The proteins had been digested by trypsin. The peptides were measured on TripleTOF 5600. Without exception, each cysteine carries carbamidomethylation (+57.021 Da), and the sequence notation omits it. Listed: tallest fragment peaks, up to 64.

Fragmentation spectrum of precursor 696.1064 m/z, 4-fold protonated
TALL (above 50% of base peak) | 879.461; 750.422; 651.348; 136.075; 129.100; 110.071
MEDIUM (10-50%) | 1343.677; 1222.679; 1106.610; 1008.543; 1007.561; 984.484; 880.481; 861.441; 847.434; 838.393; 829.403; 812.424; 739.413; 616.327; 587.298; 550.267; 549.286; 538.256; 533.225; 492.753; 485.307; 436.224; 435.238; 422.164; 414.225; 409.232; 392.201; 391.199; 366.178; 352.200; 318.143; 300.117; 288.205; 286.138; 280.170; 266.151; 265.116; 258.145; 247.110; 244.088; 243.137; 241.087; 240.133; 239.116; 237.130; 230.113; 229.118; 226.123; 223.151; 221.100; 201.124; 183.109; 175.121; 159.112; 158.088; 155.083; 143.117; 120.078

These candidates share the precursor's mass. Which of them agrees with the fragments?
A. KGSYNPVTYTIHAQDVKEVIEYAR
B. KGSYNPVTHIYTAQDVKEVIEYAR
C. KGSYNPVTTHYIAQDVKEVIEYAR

B
Matched b and y ions per candidate: 11 for A, 14 for B and 11 for C.

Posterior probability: 90%
Annotated peaks: y7 (879.46); immonium H (110.07); immonium Y (136.08); y6 (750.42); y5 (651.35); y8 (1007.56); y1 (175.12); y4 (538.26); b8 (847.43); internal TH (239.12); b5 (550.27); b9 (984.48); internal KE-H2O (240.13); b5-NH3 (533.23); internal PVTH (435.24); b15-H2O 2+ (829.40); internal EV (229.12); internal THI (352.20); y7-H2O (861.44); y9 (1106.61); internal VT (201.12); internal KE (258.15); b4 (436.22); b10 2+ (549.29); internal IE (243.14); b9 2+ (492.75); b12-H2O (1343.68); y3-NH3 (392.20); b15 2+ (838.39)